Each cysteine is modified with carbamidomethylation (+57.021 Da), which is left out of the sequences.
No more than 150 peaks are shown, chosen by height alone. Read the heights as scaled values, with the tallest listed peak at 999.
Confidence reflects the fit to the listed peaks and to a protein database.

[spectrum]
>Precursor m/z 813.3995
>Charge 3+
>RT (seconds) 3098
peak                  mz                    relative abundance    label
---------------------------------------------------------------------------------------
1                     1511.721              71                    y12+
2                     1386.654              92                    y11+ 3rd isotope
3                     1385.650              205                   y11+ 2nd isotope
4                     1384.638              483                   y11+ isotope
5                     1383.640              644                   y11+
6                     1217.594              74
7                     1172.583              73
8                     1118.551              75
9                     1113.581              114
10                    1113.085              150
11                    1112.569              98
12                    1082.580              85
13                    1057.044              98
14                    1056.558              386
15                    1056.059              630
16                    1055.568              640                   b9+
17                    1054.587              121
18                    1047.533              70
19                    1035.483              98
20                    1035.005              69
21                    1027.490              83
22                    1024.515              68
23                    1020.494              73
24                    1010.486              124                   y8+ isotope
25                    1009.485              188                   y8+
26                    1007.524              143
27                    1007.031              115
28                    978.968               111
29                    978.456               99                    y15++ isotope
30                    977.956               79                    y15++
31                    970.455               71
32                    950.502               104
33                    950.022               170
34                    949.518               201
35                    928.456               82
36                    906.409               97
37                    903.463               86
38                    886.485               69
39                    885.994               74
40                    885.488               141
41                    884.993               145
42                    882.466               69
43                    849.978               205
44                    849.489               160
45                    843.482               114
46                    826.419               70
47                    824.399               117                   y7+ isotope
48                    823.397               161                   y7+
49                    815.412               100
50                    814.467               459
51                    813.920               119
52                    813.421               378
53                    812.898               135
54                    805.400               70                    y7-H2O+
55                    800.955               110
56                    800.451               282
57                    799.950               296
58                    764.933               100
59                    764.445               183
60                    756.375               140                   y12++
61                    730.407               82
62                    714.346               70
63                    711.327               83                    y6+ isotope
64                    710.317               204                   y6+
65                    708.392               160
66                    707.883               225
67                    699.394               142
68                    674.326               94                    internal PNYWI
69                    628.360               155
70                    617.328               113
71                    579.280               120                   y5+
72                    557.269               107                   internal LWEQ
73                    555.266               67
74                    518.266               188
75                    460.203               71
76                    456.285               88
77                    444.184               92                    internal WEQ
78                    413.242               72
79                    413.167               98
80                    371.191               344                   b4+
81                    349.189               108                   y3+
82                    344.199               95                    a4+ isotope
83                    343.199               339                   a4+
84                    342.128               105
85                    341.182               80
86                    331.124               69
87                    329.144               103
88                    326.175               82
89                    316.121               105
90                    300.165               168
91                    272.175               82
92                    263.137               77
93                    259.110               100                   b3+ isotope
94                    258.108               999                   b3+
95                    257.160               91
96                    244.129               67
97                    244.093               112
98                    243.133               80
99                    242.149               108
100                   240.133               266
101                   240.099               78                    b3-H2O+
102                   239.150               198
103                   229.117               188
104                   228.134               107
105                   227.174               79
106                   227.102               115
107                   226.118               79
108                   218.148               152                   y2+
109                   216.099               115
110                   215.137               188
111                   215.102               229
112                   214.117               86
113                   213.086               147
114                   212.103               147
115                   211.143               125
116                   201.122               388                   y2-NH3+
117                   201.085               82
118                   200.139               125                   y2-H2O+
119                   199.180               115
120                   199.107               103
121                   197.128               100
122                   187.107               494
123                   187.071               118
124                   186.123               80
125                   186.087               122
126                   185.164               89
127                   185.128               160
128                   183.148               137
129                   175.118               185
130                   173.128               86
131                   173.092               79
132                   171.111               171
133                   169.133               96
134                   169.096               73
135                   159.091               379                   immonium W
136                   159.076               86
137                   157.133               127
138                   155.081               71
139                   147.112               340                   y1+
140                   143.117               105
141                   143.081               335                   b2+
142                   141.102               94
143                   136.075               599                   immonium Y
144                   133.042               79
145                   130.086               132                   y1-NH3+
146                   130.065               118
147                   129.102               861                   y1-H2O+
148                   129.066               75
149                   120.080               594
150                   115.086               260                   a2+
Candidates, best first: {"AADILWEQKPNYWIMTEMAK": "99%"}
Modifications: none; Elemental formula: C112H168N26O31S2; Theoretical neutral mass: 2437.1810 Da; Precursor error: -1.8 ppm; Stretches of unproven order: W6-Q8, P10-Y12, T16-E17

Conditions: Recorded for this sample: organism: human gut metagenome; material: feces (ex vivo cultured gut microbiota). Proteins were subjected to digestion with trypsin. Acquisition: HCD on Orbitrap Exploris 480.